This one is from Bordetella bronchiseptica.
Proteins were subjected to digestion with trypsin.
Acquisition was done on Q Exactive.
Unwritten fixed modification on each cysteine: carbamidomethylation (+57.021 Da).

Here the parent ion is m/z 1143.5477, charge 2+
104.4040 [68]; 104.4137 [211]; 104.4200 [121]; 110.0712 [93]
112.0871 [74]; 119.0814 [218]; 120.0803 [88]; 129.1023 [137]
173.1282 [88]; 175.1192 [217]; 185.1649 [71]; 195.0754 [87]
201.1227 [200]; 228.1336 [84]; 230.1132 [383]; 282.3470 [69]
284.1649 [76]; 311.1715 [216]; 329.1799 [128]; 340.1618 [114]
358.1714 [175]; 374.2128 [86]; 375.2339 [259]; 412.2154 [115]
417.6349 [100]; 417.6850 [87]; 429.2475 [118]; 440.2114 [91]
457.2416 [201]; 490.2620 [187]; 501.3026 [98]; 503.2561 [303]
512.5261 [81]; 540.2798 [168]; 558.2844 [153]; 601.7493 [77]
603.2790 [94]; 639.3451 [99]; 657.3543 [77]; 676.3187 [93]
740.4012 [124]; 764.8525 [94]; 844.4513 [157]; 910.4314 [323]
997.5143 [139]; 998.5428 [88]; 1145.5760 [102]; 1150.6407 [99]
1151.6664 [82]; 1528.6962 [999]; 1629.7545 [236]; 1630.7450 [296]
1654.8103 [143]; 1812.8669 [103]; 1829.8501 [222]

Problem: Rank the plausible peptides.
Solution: {"TQAGVTVTPGTEFSPHADDSIR": "99%"}

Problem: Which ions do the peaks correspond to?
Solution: y(14) = 1528.6962 | b(2) = 230.1132 | y(8) = 910.4314 | y(15) 13C = 1630.7450 | y(3) = 375.2339 | y(15) = 1629.7545 | y(17) = 1829.8501 | y(1) = 175.1192 | b(5) = 457.2416 | VT internal = 201.1227 | y(4) = 490.2620 | b(4) = 358.1714 | b(6)-H2O = 540.2798 | b(6) = 558.2844 | AGVT internal = 329.1799 | b(8)-H2O = 740.4012 | a(5) = 429.2475 | b(4)-H2O = 340.1618 | y(17)-NH3 = 1812.8669 | b(7)-H2O = 639.3451 | y(14)^2 = 764.8525 | imm H = 110.0712 | y(6) = 676.3187 | b(5)-NH3 = 440.2114 | VT-CO internal = 173.1282 | imm F = 120.0803 | AGV internal = 228.1336 | b(7) = 657.3543 | imm R-NH3 = 112.0871

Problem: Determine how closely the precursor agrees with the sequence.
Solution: Calculated m/z: 1143.5535; error: -5.1 ppm.

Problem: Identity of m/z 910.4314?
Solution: m/z 910.4314, ion y(8), the last 8 residues (PHADDSIR), charge 1+.

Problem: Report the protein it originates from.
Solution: Aminotransferase, class I/II (L490_4567, A0ABR4RNF7), residues 360 to 381.

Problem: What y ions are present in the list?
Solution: y1, y3, y4, y6, y8, y14, y15 and y17.